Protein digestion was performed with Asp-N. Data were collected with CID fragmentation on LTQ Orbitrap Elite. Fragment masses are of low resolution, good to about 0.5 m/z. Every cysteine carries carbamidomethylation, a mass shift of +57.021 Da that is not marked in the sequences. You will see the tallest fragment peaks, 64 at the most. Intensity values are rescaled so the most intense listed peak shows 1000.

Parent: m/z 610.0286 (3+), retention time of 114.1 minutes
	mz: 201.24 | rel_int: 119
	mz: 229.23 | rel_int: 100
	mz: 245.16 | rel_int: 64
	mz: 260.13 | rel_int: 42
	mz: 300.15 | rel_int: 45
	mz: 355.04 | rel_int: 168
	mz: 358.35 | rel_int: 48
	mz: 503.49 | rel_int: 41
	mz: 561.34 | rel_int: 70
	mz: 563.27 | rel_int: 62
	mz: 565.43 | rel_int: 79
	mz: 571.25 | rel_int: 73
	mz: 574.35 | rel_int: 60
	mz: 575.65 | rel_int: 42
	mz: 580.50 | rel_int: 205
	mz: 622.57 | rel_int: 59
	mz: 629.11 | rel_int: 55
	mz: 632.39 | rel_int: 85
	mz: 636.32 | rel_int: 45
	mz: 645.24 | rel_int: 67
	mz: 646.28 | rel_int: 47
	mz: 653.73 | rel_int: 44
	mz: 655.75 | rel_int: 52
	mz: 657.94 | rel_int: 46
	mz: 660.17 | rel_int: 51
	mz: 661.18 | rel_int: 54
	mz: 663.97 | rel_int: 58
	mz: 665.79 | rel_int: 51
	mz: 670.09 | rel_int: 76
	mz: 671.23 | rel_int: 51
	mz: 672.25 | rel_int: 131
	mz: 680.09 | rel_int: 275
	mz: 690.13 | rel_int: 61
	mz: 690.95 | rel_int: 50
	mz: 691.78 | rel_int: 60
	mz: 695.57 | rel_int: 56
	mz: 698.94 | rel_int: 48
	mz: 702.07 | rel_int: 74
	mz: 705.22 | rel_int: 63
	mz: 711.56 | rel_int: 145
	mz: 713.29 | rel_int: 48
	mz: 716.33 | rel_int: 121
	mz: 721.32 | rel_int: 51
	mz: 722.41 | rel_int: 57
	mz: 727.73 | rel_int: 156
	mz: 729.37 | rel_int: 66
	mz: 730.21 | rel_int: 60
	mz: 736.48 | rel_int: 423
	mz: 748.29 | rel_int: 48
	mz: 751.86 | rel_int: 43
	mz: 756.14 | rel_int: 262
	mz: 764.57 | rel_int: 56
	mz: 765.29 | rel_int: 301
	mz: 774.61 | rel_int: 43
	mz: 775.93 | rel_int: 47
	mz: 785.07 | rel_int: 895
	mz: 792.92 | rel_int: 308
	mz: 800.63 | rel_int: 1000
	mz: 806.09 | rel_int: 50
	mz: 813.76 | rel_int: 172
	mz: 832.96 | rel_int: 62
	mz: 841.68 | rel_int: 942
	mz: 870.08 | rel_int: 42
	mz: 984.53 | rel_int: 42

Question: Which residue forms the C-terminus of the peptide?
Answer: It is alanine (A).

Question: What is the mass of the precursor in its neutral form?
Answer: It is 1827.064 Da, since (m/z − 1.00728) × 3 gives that value.

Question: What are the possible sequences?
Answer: DLAAKFPLQKLPVFIGA (99%)

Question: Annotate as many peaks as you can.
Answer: 201.24 = a2, 229.23 = b2, 260.13 = y3, 300.15 = b3, 580.50 = b16+++, 711.56 = b13++, 716.33 = y7, 765.29 = y14++, 785.07 = b14++, 800.63 = y15++, 841.68 = b15++, 870.08 = b16++, 984.53 = b9

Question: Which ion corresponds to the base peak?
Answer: What appears at m/z 800.63 is y15++, namely the last 15 residues (AAKFPLQKLPVFIGA), charge 2+.

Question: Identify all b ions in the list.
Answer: b2, b3, b9, b13, b14, b15 and b16.